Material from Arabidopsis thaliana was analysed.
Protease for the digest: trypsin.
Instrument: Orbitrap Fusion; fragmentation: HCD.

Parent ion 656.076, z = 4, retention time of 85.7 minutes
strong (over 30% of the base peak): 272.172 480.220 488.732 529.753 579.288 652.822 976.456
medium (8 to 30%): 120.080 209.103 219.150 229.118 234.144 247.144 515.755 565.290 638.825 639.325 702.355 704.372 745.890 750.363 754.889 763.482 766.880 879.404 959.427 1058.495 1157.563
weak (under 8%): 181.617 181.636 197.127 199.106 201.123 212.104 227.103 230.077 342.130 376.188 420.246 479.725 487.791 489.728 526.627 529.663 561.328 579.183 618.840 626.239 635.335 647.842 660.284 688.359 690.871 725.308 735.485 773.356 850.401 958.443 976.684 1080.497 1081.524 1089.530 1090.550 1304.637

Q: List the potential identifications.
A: AHAQDHLGEVVFVELPEDNTSVSK
Confidence in the match: 99%

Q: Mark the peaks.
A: 120.080 is immonium F, 199.106 is int(PE-CO), 201.123 is int(EV-CO), 209.103 is b2, 219.150 is int(VF-CO), 227.103 is int(PE), 229.118 is int(EV), 230.077 is int(DN), 234.144 is y2, 247.144 is int(VF), 342.130 is int(PED), 376.188 is int(FVE), 420.246 is y4, 479.725 is y9-H2O^2+, 480.220 is b9^2+, 488.732 is y9^2+, 529.753 is b10^2+, 579.288 is b11^2+, 635.335 is y6, 652.822 is b12^2+, 660.284 is b6, 702.355 is b13^2+, 750.363 is y7, 766.880 is b14^2+, 879.404 is y8, 958.443 is y9-H2O, 959.427 is b9, 976.456 is y9, 1058.495 is b10, 1089.530 is y10, 1157.563 is b11, 1304.637 is b12

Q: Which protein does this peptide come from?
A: Glycine cleavage system H protein 1, mitochondrial (GDH1, P25855), residues 63 to 86; the same sequence is also encoded elsewhere (other genes: 1).

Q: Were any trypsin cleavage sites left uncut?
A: No missed sites.

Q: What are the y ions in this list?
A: y2, y4, y6, y7, y8, y9 and y10.

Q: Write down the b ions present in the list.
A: b2, b6, b9, b10, b11, b12, b13 and b14.